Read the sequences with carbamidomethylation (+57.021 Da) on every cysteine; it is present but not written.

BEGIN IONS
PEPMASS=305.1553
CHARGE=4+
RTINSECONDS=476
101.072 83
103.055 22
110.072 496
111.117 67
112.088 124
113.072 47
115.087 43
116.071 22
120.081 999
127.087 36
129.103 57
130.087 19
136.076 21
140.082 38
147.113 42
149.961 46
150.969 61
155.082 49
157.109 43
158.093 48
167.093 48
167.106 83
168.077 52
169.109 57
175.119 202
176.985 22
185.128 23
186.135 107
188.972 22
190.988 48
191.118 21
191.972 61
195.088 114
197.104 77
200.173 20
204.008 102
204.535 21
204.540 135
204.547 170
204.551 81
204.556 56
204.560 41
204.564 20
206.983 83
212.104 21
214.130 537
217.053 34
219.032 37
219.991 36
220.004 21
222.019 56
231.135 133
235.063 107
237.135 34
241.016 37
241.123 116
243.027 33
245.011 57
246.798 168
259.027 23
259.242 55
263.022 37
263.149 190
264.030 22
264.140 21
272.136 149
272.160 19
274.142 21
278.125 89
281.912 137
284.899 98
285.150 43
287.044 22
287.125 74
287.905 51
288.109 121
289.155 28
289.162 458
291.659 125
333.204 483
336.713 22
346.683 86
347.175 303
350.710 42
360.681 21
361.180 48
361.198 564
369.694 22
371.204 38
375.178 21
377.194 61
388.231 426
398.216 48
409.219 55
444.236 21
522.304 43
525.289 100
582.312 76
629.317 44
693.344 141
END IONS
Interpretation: RGFM[Oxidation]QGHVNR
How sure: secure
Chemical formula: C50H80N20O14S
Error: +3.1 ppm
Intensity explained: 61%
Protein: ATP-dependent DNA/RNA helicase DHX36 (DHX36, Q9H2U1)
Position in protein: 420-429
Organism: Homo sapiens
Ions assigned:
ion	m/z
y1	175.119
y2	289.162
y3	388.231
y4	525.289
y4^2	263.149
y5	582.312
y5^2	291.659
b2	214.130
b3	361.198
y1-H2O	157.109
y1-NH3	158.093
y2-NH3	272.136
y3-NH3	371.204
y6-NH3	693.344
y6-NH3^2	347.175
b2-NH3	197.104
b4-CH4SO	444.236
b6-CH4SO	629.317
a2	186.135
a3	333.204
parent-CH4SO^4	289.155
int. GH-CO	167.093
int. GH	195.088
int. HV	237.135
imm Q	101.072
imm H	110.072
imm R-NH3	112.088
imm F	120.081

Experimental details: organism=Homo sapiens. Conditions of this sample: strain: HEK293; material: cells; method: SILAC labelling; fraction: 08. Digest: trypsin. Fragmentation technique: HCD.